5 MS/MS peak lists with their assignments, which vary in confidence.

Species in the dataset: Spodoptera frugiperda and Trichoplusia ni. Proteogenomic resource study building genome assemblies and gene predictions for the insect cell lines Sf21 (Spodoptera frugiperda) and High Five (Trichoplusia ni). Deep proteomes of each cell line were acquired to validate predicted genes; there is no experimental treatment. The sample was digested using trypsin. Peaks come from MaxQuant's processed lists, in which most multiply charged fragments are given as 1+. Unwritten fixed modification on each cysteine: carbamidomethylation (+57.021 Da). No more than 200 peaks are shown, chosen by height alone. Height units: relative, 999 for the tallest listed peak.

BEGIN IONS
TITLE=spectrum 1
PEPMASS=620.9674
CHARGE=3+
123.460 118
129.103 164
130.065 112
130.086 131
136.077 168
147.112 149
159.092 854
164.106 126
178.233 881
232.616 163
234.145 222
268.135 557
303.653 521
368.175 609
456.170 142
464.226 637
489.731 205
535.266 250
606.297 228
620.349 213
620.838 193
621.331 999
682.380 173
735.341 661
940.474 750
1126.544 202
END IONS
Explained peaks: no ion series assigned
Peptide candidates: no confident match

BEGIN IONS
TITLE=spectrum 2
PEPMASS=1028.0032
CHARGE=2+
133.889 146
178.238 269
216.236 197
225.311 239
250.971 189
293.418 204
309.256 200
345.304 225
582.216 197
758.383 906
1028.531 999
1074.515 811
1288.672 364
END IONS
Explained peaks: y(7)+ at 758.383; y(10)+ at 1074.515; y(12)+ at 1288.672
Peptide candidates:
- VEVFEYTLSQTPGNDLSR 60%

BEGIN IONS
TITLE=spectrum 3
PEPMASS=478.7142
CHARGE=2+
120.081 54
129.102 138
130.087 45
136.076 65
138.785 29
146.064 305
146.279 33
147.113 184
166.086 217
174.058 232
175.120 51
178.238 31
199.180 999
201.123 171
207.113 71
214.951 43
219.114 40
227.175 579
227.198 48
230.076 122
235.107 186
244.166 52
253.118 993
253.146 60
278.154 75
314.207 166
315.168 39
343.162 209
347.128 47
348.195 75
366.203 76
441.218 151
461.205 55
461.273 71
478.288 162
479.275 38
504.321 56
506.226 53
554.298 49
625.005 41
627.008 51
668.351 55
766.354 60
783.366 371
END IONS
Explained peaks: y(6)+ at 783.366; a(1)+ at 146.064; b(1)+ at 174.058; internal-DNL at 343.162; y(1)+ at 147.113; y(3)+ at 441.218; y(1)-H2O+ at 129.102; y(2)+ at 278.154; imm Y at 136.076; y(6)-NH3+ at 766.354; y(5)+ at 668.351; internal-DNLY at 506.226; y(4)+ at 554.298; y(1)-NH3+ at 130.087
Peptide candidates:
- (+42.01)-MDNLYMK 98%
Modifications: acetylation on the N-terminus; Elemental formula: C41H65N9O13S2; Share of listed intensity explained: 30%; Backbone bonds with an ion: 6 of 6

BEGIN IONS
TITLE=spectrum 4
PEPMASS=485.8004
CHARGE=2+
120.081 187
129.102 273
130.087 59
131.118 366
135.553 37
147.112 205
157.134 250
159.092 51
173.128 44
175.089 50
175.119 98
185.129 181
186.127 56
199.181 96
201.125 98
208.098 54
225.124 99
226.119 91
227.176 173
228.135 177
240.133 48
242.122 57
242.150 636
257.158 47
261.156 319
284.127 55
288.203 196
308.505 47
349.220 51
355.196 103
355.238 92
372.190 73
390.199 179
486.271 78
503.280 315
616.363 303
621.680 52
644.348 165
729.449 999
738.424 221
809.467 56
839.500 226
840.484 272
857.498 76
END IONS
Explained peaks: y(6)+ at 729.449; b(2)+ at 242.150; y(2)+ at 261.156; y(4)+ at 503.280; y(5)+ at 616.363; y(1)-H2O+ at 129.102; y(7)-NH3+ at 840.484; y(7)-H2O+ at 839.500; y(1)+ at 147.112; y(3)+ at 390.199; internal-LL at 227.176; b(2)-NH3+ at 225.124; internal-LL-CO at 199.181; b(3)+ at 355.238; y(7)+ at 857.498; y(3)-H2O+ at 372.190; y(1)-NH3+ at 130.087
Peptide candidates:
- LQLLLENK 99%
Modifications: none; Elemental formula: C44H79N11O13; Share of listed intensity explained: 60%; Backbone bonds with an ion: 7 of 7

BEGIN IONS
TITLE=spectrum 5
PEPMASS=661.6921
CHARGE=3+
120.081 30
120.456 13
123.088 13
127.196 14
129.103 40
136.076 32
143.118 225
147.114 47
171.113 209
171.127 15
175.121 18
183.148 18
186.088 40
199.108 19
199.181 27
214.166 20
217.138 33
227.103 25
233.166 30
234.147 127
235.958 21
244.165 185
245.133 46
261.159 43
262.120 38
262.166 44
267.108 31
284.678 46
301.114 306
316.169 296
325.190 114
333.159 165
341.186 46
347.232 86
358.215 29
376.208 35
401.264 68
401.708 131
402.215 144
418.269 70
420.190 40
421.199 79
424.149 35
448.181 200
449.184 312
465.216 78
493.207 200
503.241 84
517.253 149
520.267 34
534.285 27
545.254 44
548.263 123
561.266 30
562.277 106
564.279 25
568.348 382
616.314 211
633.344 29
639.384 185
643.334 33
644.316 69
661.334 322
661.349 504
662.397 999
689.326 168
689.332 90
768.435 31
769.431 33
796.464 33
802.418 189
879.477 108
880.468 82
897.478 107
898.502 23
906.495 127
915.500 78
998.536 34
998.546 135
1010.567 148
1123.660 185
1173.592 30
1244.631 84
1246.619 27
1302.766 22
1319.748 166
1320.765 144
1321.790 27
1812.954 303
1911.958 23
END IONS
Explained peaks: no ion series assigned
Peptide candidates: unknown